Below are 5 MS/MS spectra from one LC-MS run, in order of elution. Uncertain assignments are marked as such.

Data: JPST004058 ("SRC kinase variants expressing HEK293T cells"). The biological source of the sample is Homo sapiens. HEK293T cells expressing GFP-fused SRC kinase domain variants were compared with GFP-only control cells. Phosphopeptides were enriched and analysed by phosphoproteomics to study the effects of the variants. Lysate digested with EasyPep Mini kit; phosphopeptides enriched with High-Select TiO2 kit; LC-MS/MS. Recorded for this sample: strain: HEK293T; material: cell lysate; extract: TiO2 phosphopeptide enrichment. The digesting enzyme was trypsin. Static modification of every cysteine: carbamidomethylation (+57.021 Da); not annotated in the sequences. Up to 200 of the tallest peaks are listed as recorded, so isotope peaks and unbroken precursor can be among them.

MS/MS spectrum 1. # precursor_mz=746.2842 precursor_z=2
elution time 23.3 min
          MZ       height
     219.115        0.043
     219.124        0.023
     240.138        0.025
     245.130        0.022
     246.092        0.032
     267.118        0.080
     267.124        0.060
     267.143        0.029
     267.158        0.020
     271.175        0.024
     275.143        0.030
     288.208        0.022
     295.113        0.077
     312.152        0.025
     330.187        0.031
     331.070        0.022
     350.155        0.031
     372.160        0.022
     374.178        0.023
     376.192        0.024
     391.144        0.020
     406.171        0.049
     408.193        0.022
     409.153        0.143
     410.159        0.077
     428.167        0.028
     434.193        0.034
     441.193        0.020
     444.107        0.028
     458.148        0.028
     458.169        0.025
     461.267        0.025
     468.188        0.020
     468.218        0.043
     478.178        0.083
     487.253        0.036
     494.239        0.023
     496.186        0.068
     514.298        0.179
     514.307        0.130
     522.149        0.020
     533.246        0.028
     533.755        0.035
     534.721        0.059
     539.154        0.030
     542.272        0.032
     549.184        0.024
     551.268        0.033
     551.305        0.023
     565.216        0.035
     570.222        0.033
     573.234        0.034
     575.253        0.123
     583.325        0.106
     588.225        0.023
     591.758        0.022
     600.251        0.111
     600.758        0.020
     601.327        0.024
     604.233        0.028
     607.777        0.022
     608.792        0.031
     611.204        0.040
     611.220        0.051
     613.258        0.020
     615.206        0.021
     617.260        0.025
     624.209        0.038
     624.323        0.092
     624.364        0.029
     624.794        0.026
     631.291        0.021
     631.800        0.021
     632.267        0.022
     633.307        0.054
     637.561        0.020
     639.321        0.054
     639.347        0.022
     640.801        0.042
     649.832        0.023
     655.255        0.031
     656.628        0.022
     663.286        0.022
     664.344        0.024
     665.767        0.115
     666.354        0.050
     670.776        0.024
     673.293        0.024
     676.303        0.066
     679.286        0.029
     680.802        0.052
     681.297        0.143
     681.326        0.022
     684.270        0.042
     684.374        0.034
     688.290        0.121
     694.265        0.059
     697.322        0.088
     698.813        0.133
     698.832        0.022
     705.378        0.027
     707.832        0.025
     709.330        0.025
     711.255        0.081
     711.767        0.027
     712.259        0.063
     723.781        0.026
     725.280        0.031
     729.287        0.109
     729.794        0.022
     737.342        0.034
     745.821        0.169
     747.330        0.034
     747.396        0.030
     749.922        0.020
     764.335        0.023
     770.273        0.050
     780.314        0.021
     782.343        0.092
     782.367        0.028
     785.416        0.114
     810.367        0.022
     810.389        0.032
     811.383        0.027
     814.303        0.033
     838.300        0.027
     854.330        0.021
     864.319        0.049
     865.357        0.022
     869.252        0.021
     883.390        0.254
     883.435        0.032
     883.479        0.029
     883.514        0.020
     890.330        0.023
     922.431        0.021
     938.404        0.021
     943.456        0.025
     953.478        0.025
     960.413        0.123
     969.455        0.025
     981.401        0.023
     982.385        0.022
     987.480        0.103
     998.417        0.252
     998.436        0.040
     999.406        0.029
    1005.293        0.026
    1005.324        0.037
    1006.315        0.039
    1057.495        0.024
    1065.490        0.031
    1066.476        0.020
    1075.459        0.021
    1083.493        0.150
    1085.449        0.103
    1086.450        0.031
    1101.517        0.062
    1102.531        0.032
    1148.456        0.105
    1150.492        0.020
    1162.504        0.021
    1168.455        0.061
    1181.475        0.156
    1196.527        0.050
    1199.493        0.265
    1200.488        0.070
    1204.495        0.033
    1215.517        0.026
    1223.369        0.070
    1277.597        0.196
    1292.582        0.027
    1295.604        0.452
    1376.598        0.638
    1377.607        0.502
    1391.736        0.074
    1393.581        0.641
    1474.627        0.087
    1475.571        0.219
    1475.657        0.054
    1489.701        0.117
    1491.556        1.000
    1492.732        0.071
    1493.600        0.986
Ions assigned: b5 at 624.323; y8-H3PO4 at 770.273; y11++ at 624.209; y9 at 1005.324; b4 at 487.253; b7 at 810.389; y4 at 458.169; b3 at 374.178; b2 at 245.130
Leading candidate: LMELHGEGS[+79.9663]S[+79.9663]SGK, 0.35; alternatively LMELHGEGS[+79.9663]SS[+79.9663]GK, 0.35; alternatively LMELHGEGSS[+79.9663]S[+79.9663]GK, 0.20
Organism: Homo sapiens

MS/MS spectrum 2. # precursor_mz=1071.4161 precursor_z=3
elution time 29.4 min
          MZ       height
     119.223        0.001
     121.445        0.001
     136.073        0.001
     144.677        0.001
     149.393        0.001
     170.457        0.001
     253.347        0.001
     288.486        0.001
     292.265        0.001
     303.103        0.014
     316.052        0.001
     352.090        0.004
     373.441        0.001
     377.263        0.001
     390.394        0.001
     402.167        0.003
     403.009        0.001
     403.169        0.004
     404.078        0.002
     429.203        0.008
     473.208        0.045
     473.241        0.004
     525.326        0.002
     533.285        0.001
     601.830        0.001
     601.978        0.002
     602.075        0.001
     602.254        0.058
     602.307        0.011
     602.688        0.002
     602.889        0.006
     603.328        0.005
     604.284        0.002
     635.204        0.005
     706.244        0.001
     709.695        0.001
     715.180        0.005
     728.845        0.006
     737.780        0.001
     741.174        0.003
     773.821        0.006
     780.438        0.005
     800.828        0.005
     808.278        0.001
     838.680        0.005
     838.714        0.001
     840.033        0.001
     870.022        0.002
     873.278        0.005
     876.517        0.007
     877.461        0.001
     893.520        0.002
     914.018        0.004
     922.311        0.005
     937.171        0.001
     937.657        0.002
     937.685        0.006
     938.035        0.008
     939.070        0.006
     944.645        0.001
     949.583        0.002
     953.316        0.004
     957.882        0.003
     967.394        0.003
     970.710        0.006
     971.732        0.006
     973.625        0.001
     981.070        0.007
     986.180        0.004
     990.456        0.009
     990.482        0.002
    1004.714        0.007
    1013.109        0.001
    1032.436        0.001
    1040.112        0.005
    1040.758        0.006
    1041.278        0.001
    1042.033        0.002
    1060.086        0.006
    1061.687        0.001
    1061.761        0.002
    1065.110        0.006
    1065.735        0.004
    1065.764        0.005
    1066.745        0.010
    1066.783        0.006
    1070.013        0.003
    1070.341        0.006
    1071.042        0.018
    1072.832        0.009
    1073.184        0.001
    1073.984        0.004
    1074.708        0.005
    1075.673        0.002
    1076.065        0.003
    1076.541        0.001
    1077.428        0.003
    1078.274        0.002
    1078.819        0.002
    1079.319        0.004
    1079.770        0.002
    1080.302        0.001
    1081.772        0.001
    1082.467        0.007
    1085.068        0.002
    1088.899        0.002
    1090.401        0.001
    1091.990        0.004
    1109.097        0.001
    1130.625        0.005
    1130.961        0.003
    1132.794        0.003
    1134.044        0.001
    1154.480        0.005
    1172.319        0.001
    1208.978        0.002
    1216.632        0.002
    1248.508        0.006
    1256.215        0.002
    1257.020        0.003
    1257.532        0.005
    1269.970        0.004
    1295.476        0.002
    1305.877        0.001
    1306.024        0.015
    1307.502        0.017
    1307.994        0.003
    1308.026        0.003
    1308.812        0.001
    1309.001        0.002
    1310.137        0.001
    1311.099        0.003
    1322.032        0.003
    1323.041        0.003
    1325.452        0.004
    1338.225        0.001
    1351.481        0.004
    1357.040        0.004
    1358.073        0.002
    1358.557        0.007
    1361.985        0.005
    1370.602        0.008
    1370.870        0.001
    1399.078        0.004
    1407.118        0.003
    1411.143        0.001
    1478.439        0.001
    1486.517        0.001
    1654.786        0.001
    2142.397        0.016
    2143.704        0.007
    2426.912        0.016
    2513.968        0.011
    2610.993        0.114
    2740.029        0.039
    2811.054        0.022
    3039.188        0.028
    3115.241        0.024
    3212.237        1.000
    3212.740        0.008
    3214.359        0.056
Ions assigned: prec at 3212.237; y21 at 2610.993; b5 at 602.254; b4 at 473.208; y22 at 2740.029; y25 at 3039.188; y23 at 2811.054; y19 at 2426.912; y21++ at 1306.024; b2 at 303.103; y20 at 2513.968; y21-H3PO4++ isotope at 1257.532; y22-NH3++ at 1361.985; prec-NH3+++ at 1065.735; b8 at 953.316; internal PSS[+79.9663] at 352.090; y23-H3PO4++ at 1357.040; y21-H3PO4++ at 1257.020; y15-H2O++ at 957.882; b3 at 402.167; y4 at 525.326; b22-H3PO4++ at 1295.476
Leading candidate: [+42.0106]-MEVAEPSS[+79.9663]PTEEEEEEEEHS[+79.9663]AEPRPR, 0.45; alternatively [+42.0106]-MEVAEPSS[+79.9663]PT[+79.9663]EEEEEEEEHSAEPRPR, 0.15; alternatively [+42.0106]-MEVAEPS[+79.9663]S[+79.9663]PTEEEEEEEEHSAEPRPR, 0.15; alternatively [+42.0106]-MEVAEPSSPT[+79.9663]EEEEEEEEHS[+79.9663]AEPRPR, 0.05; alternatively other, 0.20

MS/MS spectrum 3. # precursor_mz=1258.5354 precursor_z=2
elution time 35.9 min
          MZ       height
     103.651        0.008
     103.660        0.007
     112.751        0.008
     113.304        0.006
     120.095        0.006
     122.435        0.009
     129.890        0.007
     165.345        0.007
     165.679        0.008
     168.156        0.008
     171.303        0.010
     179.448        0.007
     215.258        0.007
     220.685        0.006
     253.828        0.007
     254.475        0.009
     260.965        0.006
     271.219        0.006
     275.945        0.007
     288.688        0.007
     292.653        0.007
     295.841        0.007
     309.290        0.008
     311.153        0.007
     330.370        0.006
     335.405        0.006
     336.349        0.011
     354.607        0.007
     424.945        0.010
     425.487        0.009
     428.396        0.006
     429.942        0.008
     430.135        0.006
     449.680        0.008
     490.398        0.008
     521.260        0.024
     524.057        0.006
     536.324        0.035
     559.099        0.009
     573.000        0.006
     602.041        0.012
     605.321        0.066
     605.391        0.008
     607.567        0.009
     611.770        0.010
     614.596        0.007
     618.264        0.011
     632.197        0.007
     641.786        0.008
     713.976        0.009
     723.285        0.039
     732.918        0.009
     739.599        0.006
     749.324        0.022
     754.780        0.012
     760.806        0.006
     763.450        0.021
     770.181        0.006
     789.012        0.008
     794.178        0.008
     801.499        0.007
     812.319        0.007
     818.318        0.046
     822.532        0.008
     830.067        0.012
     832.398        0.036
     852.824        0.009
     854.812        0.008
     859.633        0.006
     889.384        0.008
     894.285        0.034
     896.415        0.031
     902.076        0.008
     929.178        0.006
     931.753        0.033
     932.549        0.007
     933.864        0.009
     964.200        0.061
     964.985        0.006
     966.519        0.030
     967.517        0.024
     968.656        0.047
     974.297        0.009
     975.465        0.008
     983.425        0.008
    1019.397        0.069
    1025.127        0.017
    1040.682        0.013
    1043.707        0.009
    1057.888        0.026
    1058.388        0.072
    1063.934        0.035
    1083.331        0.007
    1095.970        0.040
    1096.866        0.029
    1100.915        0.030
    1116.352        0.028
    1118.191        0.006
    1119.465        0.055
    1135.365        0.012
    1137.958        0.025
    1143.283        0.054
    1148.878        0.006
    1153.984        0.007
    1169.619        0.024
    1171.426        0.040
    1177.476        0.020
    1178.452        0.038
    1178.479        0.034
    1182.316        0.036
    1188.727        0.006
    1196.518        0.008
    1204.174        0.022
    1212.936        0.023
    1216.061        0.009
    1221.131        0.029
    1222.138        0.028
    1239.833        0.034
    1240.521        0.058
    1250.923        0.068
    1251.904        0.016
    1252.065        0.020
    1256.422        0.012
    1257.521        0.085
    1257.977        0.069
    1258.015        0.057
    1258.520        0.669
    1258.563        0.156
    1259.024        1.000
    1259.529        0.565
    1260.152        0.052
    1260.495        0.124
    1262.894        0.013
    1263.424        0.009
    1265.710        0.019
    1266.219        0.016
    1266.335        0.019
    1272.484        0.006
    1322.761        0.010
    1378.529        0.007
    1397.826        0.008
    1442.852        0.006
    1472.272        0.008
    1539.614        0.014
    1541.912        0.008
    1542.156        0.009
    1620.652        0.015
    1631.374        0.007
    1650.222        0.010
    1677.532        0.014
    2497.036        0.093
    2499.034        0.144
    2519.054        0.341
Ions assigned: prec++ isotope at 1259.024; prec++ at 1258.520; prec++ 2nd isotope at 1259.529; y9 at 1019.397; y21++ at 1119.465; b7 at 749.324; y11 at 1177.476; y15 at 1620.652; b9 at 983.425
Leading candidate: FMIQGGDFSNQNGTGGES[+79.9663]IYGEK, 0.45; alternatively FMIQGGDFSNQNGTGGESIY[+79.9663]GEK, 0.45
Organism: Homo sapiens

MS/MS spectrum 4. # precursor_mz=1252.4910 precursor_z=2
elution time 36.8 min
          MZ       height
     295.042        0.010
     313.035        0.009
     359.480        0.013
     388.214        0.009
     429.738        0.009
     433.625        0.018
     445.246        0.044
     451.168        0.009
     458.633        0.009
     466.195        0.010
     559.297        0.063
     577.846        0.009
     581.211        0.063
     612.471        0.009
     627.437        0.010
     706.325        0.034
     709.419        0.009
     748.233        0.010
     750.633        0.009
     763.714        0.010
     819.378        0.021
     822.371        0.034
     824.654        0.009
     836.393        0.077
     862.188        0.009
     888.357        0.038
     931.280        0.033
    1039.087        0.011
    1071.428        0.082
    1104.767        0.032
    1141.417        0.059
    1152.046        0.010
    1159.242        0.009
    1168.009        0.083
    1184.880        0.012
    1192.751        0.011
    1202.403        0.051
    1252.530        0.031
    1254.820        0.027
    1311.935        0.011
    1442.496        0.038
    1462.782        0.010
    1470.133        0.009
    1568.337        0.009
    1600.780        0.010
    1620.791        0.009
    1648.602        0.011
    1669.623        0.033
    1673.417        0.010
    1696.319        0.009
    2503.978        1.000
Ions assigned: prec at 2503.978; b7 at 836.393; b5 at 559.297; y4 at 581.211; b4 at 445.246; y11 at 1442.496; b7-NH3 at 819.378
Leading candidate: TIMVNYNPETVSTDY[+79.9663]DMCDR, 0.45; alternatively TIMVNYNPETVS[+79.9663]TDYDMCDR, 0.20; alternatively TIMVNYNPETVST[+79.9663]DYDMCDR, 0.15; alternatively TIMVNYNPET[+79.9663]VSTDYDMCDR, 0.10
Organism: Homo sapiens

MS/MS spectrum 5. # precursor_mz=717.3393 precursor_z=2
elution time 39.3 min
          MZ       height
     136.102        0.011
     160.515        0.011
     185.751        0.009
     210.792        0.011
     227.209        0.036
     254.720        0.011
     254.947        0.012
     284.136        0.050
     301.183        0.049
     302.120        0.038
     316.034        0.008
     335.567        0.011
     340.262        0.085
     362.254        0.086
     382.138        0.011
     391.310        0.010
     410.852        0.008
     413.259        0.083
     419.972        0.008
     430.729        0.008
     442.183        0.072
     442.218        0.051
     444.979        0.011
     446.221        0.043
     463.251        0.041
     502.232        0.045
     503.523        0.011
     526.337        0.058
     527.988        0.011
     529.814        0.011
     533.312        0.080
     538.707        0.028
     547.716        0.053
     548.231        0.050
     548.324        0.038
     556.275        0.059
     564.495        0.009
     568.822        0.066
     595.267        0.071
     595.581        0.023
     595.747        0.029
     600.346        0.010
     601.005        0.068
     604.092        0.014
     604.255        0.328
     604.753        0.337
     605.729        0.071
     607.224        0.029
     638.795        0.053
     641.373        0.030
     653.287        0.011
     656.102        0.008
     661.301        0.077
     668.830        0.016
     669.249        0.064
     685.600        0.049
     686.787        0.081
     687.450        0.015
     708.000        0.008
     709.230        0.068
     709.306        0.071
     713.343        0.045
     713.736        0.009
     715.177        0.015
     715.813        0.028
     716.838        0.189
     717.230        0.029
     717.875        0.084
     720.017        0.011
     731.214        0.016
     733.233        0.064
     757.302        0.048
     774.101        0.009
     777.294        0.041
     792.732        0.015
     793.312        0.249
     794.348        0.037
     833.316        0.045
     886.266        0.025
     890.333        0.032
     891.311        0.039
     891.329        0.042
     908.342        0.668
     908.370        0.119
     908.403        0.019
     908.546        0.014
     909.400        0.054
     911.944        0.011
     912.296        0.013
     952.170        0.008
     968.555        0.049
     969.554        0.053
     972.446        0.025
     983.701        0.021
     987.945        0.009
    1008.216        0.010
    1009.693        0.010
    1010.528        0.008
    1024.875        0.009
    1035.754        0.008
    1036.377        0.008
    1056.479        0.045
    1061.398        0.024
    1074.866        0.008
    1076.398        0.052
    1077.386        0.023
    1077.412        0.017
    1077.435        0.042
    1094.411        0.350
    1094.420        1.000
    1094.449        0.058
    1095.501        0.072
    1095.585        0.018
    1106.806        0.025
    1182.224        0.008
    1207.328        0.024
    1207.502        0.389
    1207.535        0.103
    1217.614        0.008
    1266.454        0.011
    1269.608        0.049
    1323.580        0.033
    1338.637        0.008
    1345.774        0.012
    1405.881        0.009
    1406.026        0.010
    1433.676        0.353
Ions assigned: y8 at 1094.420; y7 at 908.342; y9 at 1207.502; prec at 1433.676; y9++ isotope at 604.753; y9++ at 604.255; y6 at 793.312; b3 at 340.262; b4 at 526.337; y8++ at 547.716; y8-H2O at 1076.398; internal IWDS at 502.232; y4-NH3 at 446.221; y4 at 463.251; y7-NH3 at 891.311; y7-H2O at 890.333; b5 at 641.373; y9-NH3++ at 595.747; y8-H2O++ at 538.707; y8-NH3 at 1077.386
Leading candidate: LIIWDSY[+79.9663]TTNK, 0.99
Intensity explained: 50% | Cleavages seen: 5 of 10